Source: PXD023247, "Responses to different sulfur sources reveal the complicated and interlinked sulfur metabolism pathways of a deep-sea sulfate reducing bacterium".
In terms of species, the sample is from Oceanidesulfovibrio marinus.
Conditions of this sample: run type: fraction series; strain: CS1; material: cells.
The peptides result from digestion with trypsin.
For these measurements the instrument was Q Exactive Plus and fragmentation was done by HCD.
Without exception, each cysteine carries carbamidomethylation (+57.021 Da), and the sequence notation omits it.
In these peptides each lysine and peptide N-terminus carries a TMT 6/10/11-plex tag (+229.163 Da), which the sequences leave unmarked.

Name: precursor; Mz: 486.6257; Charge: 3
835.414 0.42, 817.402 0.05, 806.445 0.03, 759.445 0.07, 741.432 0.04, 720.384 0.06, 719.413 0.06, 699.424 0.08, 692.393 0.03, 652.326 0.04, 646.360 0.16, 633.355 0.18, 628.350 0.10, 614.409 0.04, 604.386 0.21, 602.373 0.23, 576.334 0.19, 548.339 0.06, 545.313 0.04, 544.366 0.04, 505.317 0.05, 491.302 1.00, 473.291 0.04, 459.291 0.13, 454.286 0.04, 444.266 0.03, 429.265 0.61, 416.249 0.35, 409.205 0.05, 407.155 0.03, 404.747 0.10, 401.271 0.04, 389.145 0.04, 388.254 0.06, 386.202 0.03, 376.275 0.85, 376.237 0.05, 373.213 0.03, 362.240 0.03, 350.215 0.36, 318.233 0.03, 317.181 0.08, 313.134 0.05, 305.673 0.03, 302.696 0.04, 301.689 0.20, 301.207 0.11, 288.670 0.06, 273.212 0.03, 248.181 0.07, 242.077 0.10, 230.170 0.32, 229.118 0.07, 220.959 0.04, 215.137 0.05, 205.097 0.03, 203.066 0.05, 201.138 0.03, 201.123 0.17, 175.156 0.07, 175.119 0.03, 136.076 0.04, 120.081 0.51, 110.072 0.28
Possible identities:
1. DVTTLPPEK	0.99
Formula: C60[13C]8H114N12[15N]2O20
Theoretical neutral mass: 1456.8543 Da
Precursor error: +0.7 ppm
Share of listed intensity explained: 30%
Taxon: Oceanidesulfovibrio marinus
Measured neutral mass: 1456.855 Da
Residues whose order the peaks leave open: D1-V2
Interpreted peaks:
mz,ion
230.170,tag ion
301.689,y3++
350.215,y4++
376.275,y1
444.266,b2
505.317,y2
545.313,b3
548.339,y8-H2O++
602.373,y3
628.350,b4-H2O
646.360,b4
699.424,y4
741.432,b5-H2O
759.445,b5